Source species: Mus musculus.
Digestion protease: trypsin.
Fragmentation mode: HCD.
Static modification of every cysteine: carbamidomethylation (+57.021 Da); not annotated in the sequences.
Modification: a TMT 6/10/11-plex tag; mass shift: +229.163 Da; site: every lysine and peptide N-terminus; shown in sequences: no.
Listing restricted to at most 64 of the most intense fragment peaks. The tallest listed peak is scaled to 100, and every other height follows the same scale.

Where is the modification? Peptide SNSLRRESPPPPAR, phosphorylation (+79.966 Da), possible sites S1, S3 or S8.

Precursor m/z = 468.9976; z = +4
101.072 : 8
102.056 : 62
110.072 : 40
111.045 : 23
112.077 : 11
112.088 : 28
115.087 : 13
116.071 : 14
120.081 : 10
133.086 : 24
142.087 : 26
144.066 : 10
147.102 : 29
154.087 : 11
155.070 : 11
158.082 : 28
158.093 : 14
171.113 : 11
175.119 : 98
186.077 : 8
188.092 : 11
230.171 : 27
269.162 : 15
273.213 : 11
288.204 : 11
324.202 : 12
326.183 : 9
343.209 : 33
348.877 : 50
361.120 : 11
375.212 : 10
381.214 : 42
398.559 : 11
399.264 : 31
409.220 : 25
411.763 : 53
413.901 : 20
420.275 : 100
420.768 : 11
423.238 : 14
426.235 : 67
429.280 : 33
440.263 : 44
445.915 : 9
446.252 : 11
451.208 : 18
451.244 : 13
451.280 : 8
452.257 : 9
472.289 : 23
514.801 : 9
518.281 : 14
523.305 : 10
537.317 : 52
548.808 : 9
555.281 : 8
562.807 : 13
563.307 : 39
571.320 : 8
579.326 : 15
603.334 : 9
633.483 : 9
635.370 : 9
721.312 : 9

The modified site is S8, giving SNSLRRES(ph)PPPPAR. Localization to S8 is in line with b6^2 at 472.289 and b3 at 518.281; localization to S3 is not. Judged by b6^2 at 472.289 and b3 at 518.281, the fit is to S8 and not to S1.

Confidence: 0.95
Ion assignments: 102.06 -> imm. E | 112.09 -> imm. R-NH3 | 158.09 -> y1-NH3 | 175.12 -> y1 | 230.17 -> intact tag | 269.16 -> y5^2 | 326.18 -> y3-NH3 | 343.21 -> y3 | 423.24 -> y4-NH3 | 440.26 -> y4 | 472.29 -> b6^2 | 518.28 -> b3 | 537.32 -> y5 | 571.32 -> b8-H3PO4^2